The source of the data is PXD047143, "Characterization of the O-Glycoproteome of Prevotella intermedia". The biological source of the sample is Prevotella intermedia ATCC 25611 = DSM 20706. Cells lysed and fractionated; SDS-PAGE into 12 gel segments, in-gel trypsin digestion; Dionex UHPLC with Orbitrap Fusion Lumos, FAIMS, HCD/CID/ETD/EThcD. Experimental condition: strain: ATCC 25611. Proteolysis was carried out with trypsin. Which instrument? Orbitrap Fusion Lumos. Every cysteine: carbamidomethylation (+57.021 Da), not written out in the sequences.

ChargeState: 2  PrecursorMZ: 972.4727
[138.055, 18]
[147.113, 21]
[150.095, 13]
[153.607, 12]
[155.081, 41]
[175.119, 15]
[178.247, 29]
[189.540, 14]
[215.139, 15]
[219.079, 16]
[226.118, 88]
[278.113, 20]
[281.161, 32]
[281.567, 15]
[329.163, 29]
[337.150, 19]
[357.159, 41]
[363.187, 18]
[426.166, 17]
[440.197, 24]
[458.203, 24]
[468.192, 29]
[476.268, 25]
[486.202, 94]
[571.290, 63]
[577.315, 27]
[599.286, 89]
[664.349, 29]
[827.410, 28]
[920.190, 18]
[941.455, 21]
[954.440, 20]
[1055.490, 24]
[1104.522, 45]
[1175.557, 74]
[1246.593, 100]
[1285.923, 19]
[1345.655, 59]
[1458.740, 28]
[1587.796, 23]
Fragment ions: 147.113 y1 | 363.187 y3 | 476.268 y4 | 577.315 y5 | 664.349 y6 | 827.410 y7 | 941.455 y8 | 1104.522 y9 | 1175.557 y10 | 1246.593 y11 | 1345.655 y12 | 1458.740 y13 | 1587.796 y14 | 155.081 b2 | 226.118 b3 | 357.159 b4 | 486.202 b5 | 599.286 b6 | 468.192 b5-H2O | 329.163 a4 | 458.203 a5 | 571.290 a6 | 215.139 int(TL) | 278.113 int(YN)
What it could be:
1) PGAMELVAAYNYSTLTDK 0.98
Chemical formula: C86H134N20O29S; Calculated monoisotopic mass: 1942.9346 Da; Precursor error: -1.9 ppm; Intensity explained: 77%; Bonds covered: 15 of 17; Peptide ends: one end was not made by the enzyme